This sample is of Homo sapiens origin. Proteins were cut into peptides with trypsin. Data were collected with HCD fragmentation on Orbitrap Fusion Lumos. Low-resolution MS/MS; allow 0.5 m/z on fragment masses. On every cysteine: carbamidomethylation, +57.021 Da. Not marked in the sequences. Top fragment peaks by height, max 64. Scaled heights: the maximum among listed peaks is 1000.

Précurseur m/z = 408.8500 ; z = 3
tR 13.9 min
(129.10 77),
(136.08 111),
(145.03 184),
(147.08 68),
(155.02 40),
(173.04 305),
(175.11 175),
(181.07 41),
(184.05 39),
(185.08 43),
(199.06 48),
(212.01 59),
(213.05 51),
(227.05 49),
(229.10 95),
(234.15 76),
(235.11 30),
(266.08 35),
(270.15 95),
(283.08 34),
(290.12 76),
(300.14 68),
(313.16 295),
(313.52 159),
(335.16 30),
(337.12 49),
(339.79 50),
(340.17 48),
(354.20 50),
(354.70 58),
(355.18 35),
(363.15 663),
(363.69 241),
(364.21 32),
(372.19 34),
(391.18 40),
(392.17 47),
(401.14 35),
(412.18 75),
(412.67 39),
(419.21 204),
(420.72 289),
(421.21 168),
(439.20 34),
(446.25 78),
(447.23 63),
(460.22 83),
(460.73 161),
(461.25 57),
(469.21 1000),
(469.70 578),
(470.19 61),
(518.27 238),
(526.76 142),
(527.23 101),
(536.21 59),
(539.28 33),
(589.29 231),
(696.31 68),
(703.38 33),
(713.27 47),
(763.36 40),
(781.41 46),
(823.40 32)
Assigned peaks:
m/z 175.11: y1 +R
m/z 539.28: y4 +HAR
m/z 363.15: y6++ +GE
m/z 420.72: y7++ +D
m/z 469.21: y8++ +P
m/z 313.52: y8+++
m/z 526.76: y9++ +D
m/z 173.04: b1 +[+43.0058]-E
m/z 460.22: y8-H2O++
m/z 145.03: a1
Peptide candidates:
#1 [+43.0058]-EDPDGEHARR (85%)
#2 anything else (15%)
Precursor mass error: +0.2 ppm
Species: Homo sapiens
Precursor neutral mass: 1223.528 Da